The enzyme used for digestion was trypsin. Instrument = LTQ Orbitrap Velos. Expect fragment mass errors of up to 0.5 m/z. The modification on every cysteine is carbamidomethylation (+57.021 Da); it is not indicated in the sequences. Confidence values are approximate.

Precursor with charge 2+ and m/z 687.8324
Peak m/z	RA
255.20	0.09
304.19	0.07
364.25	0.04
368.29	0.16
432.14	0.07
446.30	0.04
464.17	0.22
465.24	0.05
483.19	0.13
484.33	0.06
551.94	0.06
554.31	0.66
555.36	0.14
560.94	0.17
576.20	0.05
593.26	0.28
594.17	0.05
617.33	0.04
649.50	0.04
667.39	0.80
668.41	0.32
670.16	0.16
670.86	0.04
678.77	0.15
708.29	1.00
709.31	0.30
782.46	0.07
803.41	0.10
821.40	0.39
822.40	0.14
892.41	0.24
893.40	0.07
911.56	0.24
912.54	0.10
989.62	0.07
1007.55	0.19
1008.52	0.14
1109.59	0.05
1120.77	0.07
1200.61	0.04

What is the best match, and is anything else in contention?
(fo)-IILDALDECER
How sure: 90%
Could also be: none

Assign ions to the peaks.
y2 304.19
y3 464.17
y4 593.26
y5 708.29
y6 821.40
y7 892.41
y8 1007.55
y9++ 560.94
y10++ 617.33
b2 255.20
b3 368.29
b4 483.19
b5 554.31
b6 667.39
b7 782.46
b8 911.56
b10 1200.61
y3-H2O 446.30
y4-NH3 576.20
y6-H2O 803.41
y9-H2O++ 551.94
b6-H2O 649.50
precursor-H2O++ 678.77
b4 isotope 484.33
b5 isotope 555.36
y4 isotope 594.17
b6 isotope 668.41
y5 isotope 709.31
y6 isotope 822.40
b8 isotope 912.54
y8 isotope 1008.52

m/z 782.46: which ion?
The identity of the m/z 782.46 peak is b7: the first 7 residues (IILDALD), charge 1+.

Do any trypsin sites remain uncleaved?
Zero.

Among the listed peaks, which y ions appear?
y2, y3, y4, y5, y6, y7, y8, y9 and y10.